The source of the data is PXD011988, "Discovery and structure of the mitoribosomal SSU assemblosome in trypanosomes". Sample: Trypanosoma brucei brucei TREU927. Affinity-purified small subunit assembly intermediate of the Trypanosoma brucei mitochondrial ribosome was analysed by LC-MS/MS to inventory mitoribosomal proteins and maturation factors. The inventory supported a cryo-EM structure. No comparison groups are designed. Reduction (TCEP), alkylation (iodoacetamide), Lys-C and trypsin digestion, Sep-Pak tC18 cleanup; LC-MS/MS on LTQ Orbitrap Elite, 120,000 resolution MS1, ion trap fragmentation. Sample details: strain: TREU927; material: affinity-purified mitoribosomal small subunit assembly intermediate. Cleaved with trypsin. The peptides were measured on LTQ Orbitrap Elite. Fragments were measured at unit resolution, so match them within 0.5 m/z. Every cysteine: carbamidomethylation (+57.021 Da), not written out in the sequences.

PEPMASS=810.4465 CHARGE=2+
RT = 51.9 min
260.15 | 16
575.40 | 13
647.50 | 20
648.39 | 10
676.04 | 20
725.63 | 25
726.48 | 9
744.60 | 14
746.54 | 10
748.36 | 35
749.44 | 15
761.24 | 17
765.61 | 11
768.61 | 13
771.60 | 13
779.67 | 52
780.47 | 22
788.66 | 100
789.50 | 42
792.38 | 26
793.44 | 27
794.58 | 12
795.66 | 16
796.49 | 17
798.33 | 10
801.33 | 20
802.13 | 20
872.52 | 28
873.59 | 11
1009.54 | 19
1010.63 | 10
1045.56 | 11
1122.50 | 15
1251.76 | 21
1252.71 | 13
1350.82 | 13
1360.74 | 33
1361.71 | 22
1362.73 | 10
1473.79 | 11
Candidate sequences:
- VAVVELDTPVSVELK with a sodium ion in place of a proton (+21.982 Da) (unlocalised) | 90%
Protein match: Large ribosomal subunit protein uL23m (Tb11.03.0260, Q387G3)
Location: 213-227
Taxon: Trypanosoma brucei
Annotated peaks:
260.15,y2
575.40,y5
676.04,y12++
725.63,y13++
748.36,b7
749.44,b7 13C
761.24,y14++
771.60,y7
801.33,precursor-H2O++
872.52,y8
873.59,y8 13C
1009.54,y9
1010.63,y9 13C
1045.56,b10
1122.50,y10
1251.76,y11
1252.71,y11 13C
1350.82,y12
1360.74,b13
1361.71,b13 13C
1473.79,b14